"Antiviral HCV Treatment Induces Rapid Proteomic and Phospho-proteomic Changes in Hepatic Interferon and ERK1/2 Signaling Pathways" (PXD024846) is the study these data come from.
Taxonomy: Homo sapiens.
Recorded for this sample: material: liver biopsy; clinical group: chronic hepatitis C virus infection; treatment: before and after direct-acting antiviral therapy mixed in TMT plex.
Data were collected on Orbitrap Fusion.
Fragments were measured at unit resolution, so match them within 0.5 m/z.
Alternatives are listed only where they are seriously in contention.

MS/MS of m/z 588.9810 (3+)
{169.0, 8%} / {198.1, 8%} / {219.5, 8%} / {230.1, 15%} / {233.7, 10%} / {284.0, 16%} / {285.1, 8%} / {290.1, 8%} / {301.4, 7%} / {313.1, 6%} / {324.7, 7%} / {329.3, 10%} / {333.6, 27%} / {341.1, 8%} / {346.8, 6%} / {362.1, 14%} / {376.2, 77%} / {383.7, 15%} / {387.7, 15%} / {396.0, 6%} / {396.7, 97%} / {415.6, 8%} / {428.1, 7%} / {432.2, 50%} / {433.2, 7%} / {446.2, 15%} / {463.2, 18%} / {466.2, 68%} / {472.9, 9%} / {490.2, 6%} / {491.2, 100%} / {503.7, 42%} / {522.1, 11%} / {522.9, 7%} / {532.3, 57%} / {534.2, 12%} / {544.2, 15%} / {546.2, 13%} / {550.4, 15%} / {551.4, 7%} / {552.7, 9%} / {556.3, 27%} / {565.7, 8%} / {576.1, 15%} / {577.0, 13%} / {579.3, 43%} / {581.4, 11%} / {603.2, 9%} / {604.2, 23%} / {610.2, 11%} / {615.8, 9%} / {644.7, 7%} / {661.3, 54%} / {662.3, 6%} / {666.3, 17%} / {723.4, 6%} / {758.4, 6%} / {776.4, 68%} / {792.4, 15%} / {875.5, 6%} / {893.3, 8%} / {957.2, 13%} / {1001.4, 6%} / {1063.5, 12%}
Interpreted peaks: 233.7 b2++; 290.1 b3++; 329.3 b1; 333.6 b4++; 362.1 b5++; 376.2 y1; 396.7 b6-H3PO4++; 446.2 b7-H3PO4++ or b6++; 466.2 b2; 472.9 y7-H3PO4++; 491.2 y2; 503.7 b8-H3PO4++; 522.1 y7++; 532.3 b9-H3PO4++; 550.4 y8++; 552.7 b8++; 556.3 prec-H3PO4+++; 579.3 b3; 581.4 b9++; 604.2 y3; 661.3 y4; 662.3 y4 isotope; 666.3 b4; 723.4 b5; 758.4 y5-H2O; 776.4 y5; 792.4 b6-H3PO4; 875.5 y6; 1001.4 y8-H3PO4; 1063.5 b9-H3PO4
Leading candidate: (tmt)-VHISGS(ph)VDGLDK(tmt) (0.99)
Chemical formula: C68[13C]8H128N17[15N]2O26P | Mass error: -0.7 ppm | Measured neutral mass: 1763.921 Da | Order not shown by the fragments: none